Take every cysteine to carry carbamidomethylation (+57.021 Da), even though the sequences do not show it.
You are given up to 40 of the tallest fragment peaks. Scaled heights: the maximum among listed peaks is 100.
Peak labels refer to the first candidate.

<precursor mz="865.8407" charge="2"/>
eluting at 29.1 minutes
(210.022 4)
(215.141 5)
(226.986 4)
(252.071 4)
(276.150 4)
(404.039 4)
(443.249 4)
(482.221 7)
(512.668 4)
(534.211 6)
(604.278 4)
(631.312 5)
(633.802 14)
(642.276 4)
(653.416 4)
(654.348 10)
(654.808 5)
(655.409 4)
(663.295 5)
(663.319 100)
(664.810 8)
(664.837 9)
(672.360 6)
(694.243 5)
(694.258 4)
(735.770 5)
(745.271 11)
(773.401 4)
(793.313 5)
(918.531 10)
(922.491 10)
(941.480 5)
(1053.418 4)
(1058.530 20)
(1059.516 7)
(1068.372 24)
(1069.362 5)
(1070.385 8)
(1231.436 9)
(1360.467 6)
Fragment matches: 215.141 a2, 482.221 b4-H2O, 534.211 y4, 663.295 b5, 694.243 y5, 735.770 y11-H2O++, 793.313 y6, 1068.372 y8, 1231.436 y9, 1360.467 y10
Match: ELQEYCDVCEDDR
Est. probability: 99%
Molecular formula: C68H103N19O30S2; Monoisotopic mass: 1729.6560 Da; Precursor error: +6.3 ppm; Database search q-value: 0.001; Source protein: Uncharacterized protein (NEF87_000115, A0ABY6HJX2); Protein positions: 32-44

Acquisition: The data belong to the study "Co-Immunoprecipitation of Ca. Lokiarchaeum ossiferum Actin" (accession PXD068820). In terms of species, the sample is from Candidatus Lokiarchaeum ossiferum. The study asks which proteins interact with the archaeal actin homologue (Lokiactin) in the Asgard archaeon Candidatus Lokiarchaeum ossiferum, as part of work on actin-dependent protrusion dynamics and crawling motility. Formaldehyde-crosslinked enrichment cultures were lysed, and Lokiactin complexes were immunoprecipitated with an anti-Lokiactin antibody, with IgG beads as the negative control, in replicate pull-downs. Experimental condition: material: formaldehyde-crosslinked cell lysate; treatment: IgG beads (control); extract: immunoprecipitation, on-bead digest. Digestion was done with trypsin. Acquisition was done on timsTOF HT.